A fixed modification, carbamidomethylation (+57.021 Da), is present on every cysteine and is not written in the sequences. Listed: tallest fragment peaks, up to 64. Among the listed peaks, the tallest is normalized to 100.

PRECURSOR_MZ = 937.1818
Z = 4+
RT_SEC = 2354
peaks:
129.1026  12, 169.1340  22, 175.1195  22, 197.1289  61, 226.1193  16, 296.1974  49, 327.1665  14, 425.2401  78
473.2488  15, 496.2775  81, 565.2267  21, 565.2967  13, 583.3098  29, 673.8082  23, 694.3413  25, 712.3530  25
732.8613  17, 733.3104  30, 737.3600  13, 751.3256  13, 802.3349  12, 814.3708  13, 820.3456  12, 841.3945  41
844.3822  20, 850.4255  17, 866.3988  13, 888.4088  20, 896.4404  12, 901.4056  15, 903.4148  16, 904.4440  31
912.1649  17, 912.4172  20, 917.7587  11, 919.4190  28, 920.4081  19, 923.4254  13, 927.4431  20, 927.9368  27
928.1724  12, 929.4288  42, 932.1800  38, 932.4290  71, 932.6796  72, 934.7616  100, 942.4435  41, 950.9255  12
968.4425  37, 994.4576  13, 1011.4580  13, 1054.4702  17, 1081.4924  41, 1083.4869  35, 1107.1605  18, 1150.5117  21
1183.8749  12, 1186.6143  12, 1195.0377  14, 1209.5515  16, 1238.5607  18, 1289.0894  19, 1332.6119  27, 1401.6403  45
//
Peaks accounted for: [(175.12, "y1 +R"), (226.12, "y3 2+ +FE"), (737.36, "y6 +ASQ"), (866.40, "y7 +E"), (994.46, "y8 +Q"), (1081.49, "y9 +S"), (1209.55, "y10 +Q"), (673.81, "y11 2+ +H"), (950.93, "y17 2+"), (1195.04, "y22 2+"), (1238.56, "y23 2+ +S"), (1289.09, "y24 2+ +T"), (1401.64, "y26 2+ +PQ"), (934.76, "y26 3+"), (968.44, "y27 3+ +T"), (1011.46, "y28 3+ +E"), (1054.47, "y29 3+ +E"), (1083.49, "y30 3+ +S"), (1107.16, "y31 3+ +A"), (923.43, "b18 2+"), (932.68, "precursor-H2O 4+"), (327.17, "int(TPQ)")]
Proposed peptides:
1. [Acetyl]-VGVEASEETPQTSSSSARPGTPSDHQSQEASQFER - fairly confident, 90%
Modifications: acetylation on the N-terminus
Formula: C152H237N47O64
Calculated mass: 3744.6735 Da
Precursor mass error: +6.5 ppm
Explained intensity: 34%
From protein: GRB10-interacting GYF protein 2 (GIGYF2, Q6Y7W6)

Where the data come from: The sample was prepared from Homo sapiens. The sample: material: bladder tissue; method: LC-MS/MS, Q Exactive HF. Proteins were subjected to digestion with trypsin. Fragment ions were generated by HCD.